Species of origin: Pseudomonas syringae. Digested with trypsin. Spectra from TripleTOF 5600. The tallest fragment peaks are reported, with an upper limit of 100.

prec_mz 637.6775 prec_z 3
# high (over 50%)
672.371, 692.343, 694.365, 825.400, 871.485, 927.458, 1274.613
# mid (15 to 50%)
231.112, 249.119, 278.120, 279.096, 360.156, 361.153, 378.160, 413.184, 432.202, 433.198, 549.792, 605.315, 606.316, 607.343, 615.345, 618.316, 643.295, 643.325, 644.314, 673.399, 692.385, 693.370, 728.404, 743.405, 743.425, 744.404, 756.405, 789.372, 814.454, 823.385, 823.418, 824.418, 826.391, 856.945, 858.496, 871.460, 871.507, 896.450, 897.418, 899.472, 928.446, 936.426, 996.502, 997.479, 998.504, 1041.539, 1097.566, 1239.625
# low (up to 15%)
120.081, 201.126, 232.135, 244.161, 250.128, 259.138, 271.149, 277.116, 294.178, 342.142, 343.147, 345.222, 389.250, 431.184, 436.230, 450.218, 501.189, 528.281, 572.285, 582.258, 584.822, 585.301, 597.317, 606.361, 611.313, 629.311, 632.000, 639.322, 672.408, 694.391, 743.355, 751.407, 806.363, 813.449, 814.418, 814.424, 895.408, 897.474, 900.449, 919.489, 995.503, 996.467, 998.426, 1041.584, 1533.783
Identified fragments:
y3 +LGR 345.222
y7 672.371
y8 +A 743.425
y9 +A 814.454
y10 +G 871.485
y12 +GL 1041.584
b2 +NR 271.149
b5 +TEA 572.285
b6 +A 643.325
b7 +I 756.405
b10 +GGG 927.458
b12 +LG 1097.566
b14 +AA 1239.625
b14-H2O 2+ 611.313
a7 728.404
a10 899.472
precursor-NH3 3+ 632.000
Leading candidate: NRTEAAIGGGLGAAGGNVLGR
How sure: likely
Other contenders: NRTEAAIGGGLGAAGGNVIGR [unlikely]; NRTEAAIGGGIGAAGGNVIGR [unlikely]
Precursor neutral mass: 1910.011 Da